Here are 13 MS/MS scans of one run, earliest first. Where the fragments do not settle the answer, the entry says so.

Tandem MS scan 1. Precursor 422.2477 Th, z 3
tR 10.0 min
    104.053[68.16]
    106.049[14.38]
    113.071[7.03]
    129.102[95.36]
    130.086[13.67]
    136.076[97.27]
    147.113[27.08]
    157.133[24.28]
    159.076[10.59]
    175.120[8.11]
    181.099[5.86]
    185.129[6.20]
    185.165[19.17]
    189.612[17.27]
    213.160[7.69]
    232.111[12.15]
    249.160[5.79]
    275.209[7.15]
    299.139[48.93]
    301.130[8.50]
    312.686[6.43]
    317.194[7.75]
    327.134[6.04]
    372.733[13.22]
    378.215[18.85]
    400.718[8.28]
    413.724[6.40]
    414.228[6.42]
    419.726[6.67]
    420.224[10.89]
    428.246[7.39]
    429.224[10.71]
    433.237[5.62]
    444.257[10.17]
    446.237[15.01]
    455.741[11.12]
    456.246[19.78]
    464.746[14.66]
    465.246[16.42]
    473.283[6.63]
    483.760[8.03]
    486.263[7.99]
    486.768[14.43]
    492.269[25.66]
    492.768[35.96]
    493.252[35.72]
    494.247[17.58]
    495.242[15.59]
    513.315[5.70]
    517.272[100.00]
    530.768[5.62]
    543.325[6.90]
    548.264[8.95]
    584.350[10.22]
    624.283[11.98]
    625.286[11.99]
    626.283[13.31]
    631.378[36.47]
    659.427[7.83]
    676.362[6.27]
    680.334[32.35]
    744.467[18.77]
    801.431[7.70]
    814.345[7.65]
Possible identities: {"YLALKDGTQKK": "55%", "something else": "45%"}
Ions assigned: {"Y immonium": 136.076, "y1-H2O": 129.102, "y1": 147.113, "b9-H2O(2+)": 486.768, "y1-NH3": 130.086, "y2": 275.209, "y5-H2O": 543.325, "y6": 676.362, "a2": 249.160}
Further peaks fit a co-eluting peptide: YYAEAAR, charge 2, m/z 422.20; its peaks: y1 175.120, y3 317.194, b2 327.134, y4 446.237, y5 517.272, y6 680.334

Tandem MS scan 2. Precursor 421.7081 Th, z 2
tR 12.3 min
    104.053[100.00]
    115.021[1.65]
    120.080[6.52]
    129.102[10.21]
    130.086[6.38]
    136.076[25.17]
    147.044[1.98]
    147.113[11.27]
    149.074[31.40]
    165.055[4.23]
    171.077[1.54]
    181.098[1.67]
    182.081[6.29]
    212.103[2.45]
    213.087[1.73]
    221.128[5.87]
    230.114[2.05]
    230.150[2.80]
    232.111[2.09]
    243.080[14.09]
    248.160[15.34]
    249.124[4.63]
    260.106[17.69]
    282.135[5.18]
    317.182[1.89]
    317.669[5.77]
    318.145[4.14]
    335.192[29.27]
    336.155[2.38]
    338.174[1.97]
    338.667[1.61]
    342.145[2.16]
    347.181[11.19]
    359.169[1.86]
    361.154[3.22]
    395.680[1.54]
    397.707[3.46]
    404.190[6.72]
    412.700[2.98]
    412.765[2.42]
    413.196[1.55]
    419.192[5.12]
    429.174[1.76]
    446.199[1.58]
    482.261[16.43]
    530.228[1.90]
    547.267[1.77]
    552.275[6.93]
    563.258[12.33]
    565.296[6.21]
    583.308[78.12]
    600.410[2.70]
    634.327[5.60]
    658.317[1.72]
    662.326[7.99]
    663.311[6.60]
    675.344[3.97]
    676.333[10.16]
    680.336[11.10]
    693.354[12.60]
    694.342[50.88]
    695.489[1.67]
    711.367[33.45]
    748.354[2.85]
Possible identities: {"MQTFSTK": "99%"}
Ions assigned: {"M immonium": 104.053, "y5": 583.308, "y6-NH3": 694.342, "y6": 711.367, "y3": 335.192, "b2": 260.106, "y4": 482.261, "y2": 248.160, "b2-NH3": 243.080, "y6-H2O": 693.354, "y1": 147.113, "y6-H2O(2+)": 347.181, "y1-H2O": 129.102, "F immonium": 120.080, "y1-NH3": 130.086, "y5-H2O": 565.296, "int TF-CO": 221.128, "int TF": 249.124, "int TFS-H2O": 318.145, "b3": 361.154, "parent-H2O(2+)": 412.700, "y2-H2O": 230.150, "int QT-H2O": 212.103, "int TFS": 336.155, "a2": 232.111, "int QT": 230.114, "y3-H2O": 317.182, "parent-NH3(2+)": 413.196}

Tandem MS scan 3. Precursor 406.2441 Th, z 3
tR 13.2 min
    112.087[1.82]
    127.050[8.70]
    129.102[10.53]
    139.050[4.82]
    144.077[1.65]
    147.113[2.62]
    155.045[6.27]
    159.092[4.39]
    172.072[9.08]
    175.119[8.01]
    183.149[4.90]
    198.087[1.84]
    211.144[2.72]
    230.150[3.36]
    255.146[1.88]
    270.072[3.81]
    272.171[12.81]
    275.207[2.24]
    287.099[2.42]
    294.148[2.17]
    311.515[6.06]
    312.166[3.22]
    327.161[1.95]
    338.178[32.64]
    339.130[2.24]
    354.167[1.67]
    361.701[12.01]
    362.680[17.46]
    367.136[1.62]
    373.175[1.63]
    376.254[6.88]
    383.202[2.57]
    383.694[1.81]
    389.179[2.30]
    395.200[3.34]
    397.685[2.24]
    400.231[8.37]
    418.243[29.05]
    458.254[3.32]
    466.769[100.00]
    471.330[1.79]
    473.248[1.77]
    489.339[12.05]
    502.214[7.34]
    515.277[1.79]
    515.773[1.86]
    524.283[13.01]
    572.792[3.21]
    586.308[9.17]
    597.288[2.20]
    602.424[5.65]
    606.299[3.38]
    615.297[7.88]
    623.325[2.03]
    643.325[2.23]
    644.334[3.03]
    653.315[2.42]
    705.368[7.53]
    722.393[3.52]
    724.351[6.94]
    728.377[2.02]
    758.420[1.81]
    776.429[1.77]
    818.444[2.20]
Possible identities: {"DKEEILLTKK": "90%"}
Ions assigned: {"y4": 489.339, "y1-H2O": 129.102, "b5": 615.297, "b4": 502.214, "y3": 376.254, "y5": 602.424, "y1": 147.113, "y2": 275.207, "b5-H2O": 597.288, "b6": 728.377, "y4-H2O": 471.330, "b3": 373.175}

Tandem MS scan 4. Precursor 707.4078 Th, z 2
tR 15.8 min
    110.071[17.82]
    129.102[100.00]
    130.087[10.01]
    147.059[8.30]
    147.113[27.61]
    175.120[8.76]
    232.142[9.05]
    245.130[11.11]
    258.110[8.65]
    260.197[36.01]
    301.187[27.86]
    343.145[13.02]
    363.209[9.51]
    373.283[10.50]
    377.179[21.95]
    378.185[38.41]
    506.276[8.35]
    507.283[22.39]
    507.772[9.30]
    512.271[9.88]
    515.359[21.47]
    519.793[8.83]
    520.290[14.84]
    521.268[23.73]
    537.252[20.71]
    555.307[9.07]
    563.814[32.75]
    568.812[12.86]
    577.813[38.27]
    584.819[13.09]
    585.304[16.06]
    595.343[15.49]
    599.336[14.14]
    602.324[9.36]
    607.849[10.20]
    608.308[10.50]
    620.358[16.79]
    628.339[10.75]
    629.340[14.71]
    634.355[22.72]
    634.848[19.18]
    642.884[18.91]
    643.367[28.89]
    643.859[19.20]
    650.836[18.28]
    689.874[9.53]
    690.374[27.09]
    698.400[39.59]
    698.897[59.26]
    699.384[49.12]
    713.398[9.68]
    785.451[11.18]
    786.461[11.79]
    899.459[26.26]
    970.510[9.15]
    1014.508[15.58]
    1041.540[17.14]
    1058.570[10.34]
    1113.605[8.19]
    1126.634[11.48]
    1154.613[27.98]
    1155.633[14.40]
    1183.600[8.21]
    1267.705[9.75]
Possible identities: {"EGRIEKADAALLK": "98%"}
Ions assigned: {"y1-H2O": 129.102, "parent-NH3(2+)": 698.897, "parent-H2O(2+)": 698.400, "b11(2+)": 577.813, "y2": 260.197, "b11": 1154.613, "y1": 147.113, "b8": 899.459, "b10(2+)": 521.268, "b12(2+)": 634.355, "y5": 515.359, "y12(2+)": 642.884, "b10": 1041.540, "b5": 585.304, "b11-H2O(2+)": 568.812, "y3": 373.283, "y1-NH3": 130.087, "b10-H2O(2+)": 512.271, "b12": 1267.705, "b6": 713.398, "b9": 970.510, "int ADA": 258.110}

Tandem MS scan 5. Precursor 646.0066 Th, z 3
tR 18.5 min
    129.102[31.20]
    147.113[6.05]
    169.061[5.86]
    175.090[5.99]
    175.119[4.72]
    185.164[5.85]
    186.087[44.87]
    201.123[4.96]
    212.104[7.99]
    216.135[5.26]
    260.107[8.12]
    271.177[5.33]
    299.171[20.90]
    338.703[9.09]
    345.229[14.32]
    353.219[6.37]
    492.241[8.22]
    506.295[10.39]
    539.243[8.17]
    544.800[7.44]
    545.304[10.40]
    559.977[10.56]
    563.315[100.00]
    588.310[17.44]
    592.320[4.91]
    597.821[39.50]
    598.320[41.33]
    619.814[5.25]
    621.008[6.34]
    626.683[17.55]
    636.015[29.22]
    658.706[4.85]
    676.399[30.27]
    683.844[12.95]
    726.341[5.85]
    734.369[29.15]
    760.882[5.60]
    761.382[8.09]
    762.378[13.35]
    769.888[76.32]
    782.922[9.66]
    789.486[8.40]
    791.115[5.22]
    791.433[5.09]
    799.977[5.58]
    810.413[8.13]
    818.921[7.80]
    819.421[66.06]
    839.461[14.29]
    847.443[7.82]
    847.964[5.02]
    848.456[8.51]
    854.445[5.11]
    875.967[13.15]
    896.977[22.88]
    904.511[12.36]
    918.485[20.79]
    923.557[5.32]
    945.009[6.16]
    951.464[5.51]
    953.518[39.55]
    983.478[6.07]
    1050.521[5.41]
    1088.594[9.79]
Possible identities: {"ANIVATGDHRVVDGADIGR": "99%"}
Ions assigned: {"y15(2+)": 769.888, "y16(2+)": 819.421, "b2": 186.087, "y11(2+) isotope": 598.320, "y11(2+)": 597.821, "y14(2+)": 734.369, "b3": 299.171, "y6": 588.310, "y17(2+)": 875.967, "y13(2+)": 683.844, "y16-H2O(2+)": 810.413, "y15-H2O(2+) isotope": 761.382, "b2-NH3": 169.061, "y15-H2O(2+)": 760.882, "a3": 271.177, "y1": 175.119}

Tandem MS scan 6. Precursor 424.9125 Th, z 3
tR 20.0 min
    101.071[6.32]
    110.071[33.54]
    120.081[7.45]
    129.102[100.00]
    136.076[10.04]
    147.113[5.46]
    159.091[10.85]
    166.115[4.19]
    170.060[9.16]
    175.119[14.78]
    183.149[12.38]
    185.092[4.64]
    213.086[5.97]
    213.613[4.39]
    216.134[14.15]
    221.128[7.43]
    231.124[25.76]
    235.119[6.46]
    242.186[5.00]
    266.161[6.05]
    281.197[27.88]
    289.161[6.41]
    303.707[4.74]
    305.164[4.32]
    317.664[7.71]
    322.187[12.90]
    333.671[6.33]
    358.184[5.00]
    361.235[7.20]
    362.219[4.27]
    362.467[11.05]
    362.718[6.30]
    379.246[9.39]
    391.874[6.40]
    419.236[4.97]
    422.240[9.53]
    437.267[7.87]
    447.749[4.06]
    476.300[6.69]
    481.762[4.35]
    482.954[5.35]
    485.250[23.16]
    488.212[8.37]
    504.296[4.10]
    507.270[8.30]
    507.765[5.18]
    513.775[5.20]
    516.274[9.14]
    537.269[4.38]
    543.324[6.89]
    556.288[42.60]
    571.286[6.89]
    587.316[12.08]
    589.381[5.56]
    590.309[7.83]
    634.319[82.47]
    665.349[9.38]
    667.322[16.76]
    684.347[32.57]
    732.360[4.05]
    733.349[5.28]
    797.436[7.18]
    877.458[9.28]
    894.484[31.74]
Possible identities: {"LKHPLQAYFR": "99%"}
Ions assigned: {"y4": 556.288, "H immonium": 110.071, "y5": 684.347, "y7": 894.484, "y3": 485.250, "y5-NH3": 667.322, "y1": 175.119, "y2": 322.187, "Y immonium": 136.076, "b3": 379.246, "y7-NH3": 877.458, "y8(2+)": 516.274, "F immonium": 120.081, "b3-H2O": 361.235, "y6": 797.436, "b4": 476.300, "Q immonium": 101.071, "b5": 589.381, "y8-NH3(2+)": 507.765, "b2": 242.186, "parent-NH3(3+)": 419.236, "y2-NH3": 305.164, "b3-NH3": 362.219, "y7(2+)": 447.749}

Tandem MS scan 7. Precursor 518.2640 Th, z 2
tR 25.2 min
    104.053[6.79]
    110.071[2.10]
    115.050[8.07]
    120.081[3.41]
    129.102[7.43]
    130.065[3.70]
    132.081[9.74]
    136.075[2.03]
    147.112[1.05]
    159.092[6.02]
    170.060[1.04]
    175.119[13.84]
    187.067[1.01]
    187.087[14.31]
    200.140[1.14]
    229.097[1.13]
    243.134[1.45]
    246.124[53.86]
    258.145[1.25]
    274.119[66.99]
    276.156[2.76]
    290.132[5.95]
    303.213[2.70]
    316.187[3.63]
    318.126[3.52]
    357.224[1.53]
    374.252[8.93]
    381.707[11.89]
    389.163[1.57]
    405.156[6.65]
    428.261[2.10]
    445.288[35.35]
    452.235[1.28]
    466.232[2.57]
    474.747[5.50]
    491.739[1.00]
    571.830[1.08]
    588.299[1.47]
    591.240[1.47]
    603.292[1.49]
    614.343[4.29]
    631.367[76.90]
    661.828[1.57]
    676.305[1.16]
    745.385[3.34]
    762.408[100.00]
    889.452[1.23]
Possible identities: {"SWMWAAKR": "99%"}
Ions assigned: {"y6": 762.408, "y5": 631.367, "b2": 274.119, "a2": 246.124, "y4": 445.288, "y1": 175.119, "y6(2+)": 381.707, "y3": 374.252, "M immonium": 104.053, "b3": 405.156, "W immonium": 159.092, "int WM-CO": 290.132, "y7(2+)": 474.747, "y5-NH3": 614.343, "y5(2+)": 316.187, "int WM": 318.126, "y6-NH3": 745.385, "y2": 303.213, "y7-NH3(2+)": 466.232, "y4-NH3": 428.261, "int MWA": 389.163, "y3-NH3": 357.224, "b4": 591.240, "int AK": 200.140}

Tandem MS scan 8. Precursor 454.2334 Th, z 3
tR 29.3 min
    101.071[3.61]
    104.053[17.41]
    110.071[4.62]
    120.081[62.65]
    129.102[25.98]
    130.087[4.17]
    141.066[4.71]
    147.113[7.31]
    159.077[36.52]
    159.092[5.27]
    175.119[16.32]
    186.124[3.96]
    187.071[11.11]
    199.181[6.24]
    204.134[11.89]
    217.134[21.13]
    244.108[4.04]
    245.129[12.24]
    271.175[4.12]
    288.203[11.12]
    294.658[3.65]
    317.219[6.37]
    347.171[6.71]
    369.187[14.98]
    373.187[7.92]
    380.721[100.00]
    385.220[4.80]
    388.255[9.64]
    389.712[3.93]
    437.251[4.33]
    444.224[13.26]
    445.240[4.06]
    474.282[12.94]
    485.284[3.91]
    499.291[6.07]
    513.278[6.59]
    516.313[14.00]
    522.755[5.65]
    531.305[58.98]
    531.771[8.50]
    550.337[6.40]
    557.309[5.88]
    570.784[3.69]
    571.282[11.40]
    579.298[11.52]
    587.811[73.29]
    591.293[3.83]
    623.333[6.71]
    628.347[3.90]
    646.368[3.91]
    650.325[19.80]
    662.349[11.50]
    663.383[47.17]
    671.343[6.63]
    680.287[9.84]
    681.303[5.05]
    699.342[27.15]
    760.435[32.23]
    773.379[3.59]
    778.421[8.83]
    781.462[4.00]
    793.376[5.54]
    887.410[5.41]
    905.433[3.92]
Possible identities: {"DALRDQMGWIR": "99%"}
Ions assigned: {"y9(2+)": 587.811, "y4": 531.305, "a2": 159.077, "b6": 699.342, "M immonium": 104.053, "y1": 175.119, "y3": 474.282, "y9-NH3(2+)": 579.298, "y5": 662.349, "b5": 571.282, "y2": 288.203, "b2": 187.071, "y10(2+)": 623.333, "a6": 671.343, "int LRDQ": 513.278, "y8-NH3(2+)": 522.755, "b8": 887.410, "W immonium": 159.092, "int LRD": 385.220, "y2-NH3": 271.175, "y7": 905.433, "Q immonium": 101.071, "y6-NH3": 773.379}

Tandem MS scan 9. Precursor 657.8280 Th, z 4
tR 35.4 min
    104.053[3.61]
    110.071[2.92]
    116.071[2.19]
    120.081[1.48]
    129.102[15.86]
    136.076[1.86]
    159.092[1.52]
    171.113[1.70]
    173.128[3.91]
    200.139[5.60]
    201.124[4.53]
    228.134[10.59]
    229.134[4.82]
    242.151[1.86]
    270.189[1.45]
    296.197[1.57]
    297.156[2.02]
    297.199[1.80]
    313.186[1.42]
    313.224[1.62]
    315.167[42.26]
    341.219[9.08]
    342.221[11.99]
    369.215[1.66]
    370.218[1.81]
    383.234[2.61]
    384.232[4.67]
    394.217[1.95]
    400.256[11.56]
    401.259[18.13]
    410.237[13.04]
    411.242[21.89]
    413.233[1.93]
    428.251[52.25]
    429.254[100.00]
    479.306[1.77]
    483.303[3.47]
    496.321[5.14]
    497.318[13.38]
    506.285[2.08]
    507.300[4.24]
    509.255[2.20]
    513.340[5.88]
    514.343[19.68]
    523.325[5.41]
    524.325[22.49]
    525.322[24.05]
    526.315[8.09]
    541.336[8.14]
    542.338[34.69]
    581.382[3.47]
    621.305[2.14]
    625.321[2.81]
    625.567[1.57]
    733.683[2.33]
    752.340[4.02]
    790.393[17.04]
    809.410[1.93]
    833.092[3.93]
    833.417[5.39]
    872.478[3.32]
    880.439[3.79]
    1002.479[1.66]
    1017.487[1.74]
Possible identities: {"MKGIYGREIFETWHKMDSMIR": "90%"}
Ions assigned: {"y19(3+)": 790.393, "y6": 752.340, "y20(3+)": 833.092, "y7": 880.439, "M immonium": 104.053, "H immonium": 110.071, "y17(3+)": 733.683, "y8(2+)": 509.255, "y5": 621.305, "y4": 506.285, "b5(2+)": 297.156, "Y immonium": 136.076, "y8": 1017.487, "W immonium": 159.092, "F immonium": 120.081}

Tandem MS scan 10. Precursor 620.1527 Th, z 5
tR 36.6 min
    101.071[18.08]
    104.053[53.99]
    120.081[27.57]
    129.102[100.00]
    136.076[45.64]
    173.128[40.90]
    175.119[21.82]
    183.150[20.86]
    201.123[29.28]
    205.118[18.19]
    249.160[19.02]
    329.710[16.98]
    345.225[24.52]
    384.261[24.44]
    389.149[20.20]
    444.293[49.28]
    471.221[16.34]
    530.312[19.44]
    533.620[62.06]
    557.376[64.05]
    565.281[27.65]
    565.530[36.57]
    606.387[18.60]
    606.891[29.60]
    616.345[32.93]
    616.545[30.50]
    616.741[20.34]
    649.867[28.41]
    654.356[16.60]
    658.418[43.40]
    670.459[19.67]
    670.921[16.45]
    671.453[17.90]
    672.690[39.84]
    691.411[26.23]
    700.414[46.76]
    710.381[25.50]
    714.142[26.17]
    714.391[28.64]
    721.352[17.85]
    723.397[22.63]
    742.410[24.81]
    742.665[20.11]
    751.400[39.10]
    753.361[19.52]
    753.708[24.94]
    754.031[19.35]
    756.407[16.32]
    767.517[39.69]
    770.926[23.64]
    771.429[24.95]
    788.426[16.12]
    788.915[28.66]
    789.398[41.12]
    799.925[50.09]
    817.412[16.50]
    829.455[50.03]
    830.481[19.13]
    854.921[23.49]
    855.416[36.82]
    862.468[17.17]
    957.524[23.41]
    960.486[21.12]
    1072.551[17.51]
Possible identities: {"ELKPVKLIYISDVPGIMKDPSDPSTLIK": "60%", "something else": "40%"}
Ions assigned: {"y1-H2O": 129.102, "y15(3+)": 533.620, "M immonium": 104.053, "y15(2+)": 799.925, "b12(2+)": 700.414, "Y immonium": 136.076, "y6": 658.418, "y14(2+)": 751.400, "parent-H2O(5+)": 616.545, "b12-H2O(2+)": 691.411, "y9": 957.524, "parent-NH3(5+)": 616.741, "y10": 1072.551, "y6(2+)": 329.710, "y7-NH3": 756.407}
Further peaks fit a co-eluting peptide: MEQILGRKFGDTEAMPLLVAVR, charge 4, m/z 619.34; its peaks: y1 175.119, y3 345.225, b3 389.149, y4 444.293, y5 557.376, y6 670.459, y7 767.517

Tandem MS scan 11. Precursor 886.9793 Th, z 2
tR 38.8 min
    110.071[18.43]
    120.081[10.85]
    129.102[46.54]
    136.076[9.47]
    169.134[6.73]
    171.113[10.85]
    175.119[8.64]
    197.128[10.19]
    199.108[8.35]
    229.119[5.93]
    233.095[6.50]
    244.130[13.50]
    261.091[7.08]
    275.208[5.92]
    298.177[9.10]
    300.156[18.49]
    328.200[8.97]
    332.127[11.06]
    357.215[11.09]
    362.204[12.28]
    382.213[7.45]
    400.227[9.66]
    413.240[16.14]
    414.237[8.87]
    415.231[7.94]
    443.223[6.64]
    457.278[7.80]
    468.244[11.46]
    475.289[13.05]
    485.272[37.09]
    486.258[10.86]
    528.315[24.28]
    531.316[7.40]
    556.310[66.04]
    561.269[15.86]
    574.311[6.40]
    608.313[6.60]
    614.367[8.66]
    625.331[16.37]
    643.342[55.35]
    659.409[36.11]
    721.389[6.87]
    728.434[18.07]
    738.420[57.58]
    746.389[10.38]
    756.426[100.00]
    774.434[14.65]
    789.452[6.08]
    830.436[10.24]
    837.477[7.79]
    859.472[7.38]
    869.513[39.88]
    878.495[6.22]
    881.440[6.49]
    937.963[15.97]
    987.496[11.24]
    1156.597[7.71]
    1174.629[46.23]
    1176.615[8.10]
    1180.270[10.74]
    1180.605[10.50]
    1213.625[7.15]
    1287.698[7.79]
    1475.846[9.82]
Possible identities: {"SVGLELPAFLGKPMEGK": "90%"}
Ions assigned: {"y14-H2O(2+)": 756.426, "y1-H2O": 129.102, "y11": 1174.629, "int GLE": 300.156, "int GLEL": 413.240, "y5": 561.269, "b3": 244.130, "b5-H2O": 468.244, "b4": 357.215, "b5": 486.258, "F immonium": 120.081, "y7": 746.389, "int PAFLGK": 614.367, "y12": 1287.698, "y8": 859.472}

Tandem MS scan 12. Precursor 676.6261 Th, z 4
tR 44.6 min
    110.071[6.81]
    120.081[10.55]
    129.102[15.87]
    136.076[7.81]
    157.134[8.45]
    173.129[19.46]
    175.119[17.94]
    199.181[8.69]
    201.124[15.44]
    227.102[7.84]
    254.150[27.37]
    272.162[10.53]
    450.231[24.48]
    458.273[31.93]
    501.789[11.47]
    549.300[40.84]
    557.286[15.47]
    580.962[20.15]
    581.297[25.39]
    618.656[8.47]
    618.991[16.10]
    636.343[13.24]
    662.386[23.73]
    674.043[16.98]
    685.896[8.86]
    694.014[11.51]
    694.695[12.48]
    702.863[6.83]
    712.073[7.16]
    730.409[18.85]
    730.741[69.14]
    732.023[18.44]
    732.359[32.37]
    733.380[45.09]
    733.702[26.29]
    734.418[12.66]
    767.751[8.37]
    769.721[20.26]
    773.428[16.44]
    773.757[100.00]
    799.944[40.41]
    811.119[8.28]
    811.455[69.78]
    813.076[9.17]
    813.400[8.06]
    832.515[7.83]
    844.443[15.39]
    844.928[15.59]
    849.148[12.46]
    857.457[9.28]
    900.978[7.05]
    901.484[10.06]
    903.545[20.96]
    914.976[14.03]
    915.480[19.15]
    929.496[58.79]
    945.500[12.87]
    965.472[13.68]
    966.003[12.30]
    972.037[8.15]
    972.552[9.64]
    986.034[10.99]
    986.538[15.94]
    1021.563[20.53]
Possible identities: {"RQYVSSEDIPRVLSGLGIAIVSTSR": "90%"}
Ions assigned: {"b17(2+)": 929.496, "y5": 549.300, "y4": 450.231, "y6": 662.386, "b19(2+)": 1021.563, "y1": 175.119, "b18(2+) isotope": 986.538, "b15(2+)": 844.443, "b18(2+)": 986.034, "b16(2+) isotope": 901.484, "Y immonium": 136.076, "b16(2+)": 900.978}

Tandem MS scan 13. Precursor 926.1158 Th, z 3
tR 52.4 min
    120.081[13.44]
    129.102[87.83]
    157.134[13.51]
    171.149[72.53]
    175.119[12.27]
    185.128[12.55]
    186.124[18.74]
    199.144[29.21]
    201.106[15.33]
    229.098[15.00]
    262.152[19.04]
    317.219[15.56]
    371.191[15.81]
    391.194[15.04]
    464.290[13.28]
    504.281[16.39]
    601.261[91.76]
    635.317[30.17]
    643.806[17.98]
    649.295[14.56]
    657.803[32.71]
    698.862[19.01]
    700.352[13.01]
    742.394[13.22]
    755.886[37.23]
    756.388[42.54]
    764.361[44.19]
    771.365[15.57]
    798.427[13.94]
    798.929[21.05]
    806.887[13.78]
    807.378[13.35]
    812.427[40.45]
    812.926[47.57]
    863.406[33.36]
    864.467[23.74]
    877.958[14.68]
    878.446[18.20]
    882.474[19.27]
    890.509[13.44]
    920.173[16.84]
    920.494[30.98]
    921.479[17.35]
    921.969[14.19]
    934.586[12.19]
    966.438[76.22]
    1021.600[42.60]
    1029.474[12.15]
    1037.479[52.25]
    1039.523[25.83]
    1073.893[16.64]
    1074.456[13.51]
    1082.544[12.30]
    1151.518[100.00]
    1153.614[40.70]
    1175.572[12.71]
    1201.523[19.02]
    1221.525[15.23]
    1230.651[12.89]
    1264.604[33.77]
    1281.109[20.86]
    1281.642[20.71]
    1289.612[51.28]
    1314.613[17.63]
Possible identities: {"VVPMSVKEGNGEGDLLNACVEMLESR": "90%"}
Ions assigned: {"y10": 1151.518, "y8": 966.438, "a2": 171.149, "y9": 1037.479, "y24(2+)": 1289.612, "y6": 764.361, "y11": 1264.604, "y5": 635.317, "b2": 199.144, "y2": 262.152, "y4": 504.281, "y3": 391.194, "y1": 175.119}

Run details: The sample derives from Akkermansia muciniphila ATCC BAA-835. The digestion used trypsin. Spectra were acquired by HCD fragmentation; the instrument was Orbitrap Exploris 480.